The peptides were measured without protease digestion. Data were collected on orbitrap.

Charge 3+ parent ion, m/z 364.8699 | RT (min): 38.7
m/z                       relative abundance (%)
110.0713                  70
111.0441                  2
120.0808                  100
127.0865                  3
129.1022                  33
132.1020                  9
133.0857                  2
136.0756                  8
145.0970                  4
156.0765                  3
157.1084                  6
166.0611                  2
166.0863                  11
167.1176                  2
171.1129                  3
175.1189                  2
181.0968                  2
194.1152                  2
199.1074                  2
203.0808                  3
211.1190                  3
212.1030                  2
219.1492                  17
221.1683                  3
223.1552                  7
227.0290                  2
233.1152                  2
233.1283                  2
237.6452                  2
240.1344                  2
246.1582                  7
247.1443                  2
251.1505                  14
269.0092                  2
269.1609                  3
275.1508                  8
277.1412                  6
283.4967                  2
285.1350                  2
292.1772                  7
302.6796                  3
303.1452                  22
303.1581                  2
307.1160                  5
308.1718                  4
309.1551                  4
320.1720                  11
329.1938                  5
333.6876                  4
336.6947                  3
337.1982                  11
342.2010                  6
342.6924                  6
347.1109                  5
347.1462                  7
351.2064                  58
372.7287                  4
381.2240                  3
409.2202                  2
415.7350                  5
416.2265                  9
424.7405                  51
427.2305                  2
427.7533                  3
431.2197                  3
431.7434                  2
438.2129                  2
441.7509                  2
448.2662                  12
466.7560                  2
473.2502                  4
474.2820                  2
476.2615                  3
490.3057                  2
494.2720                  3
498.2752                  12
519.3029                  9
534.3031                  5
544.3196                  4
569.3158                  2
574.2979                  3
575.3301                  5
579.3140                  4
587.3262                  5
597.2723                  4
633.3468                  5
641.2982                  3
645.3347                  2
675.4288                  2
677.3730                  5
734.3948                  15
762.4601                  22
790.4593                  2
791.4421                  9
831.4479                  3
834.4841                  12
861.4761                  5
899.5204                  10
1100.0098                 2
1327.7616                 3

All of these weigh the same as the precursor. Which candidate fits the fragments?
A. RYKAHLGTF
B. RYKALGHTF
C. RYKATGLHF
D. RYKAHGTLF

Candidate C, RYKATGLHF.

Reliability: near certain, 99%
Annotation:
immonium H: 110.0713
immonium F: 120.0808
immonium Y: 136.0756
y1: 166.0863
b4-H2O++: 251.1505
y2-H2O: 285.1350
a2: 292.1772
y2: 303.1452
int GLH: 308.1718
b2: 320.1720
int TGLH: 409.2202
y3: 416.2265
b3: 448.2662
y4: 473.2502
b4: 519.3029
y5: 574.2979
y6: 645.3347
b6: 677.3730
a7: 762.4601
b7: 790.4593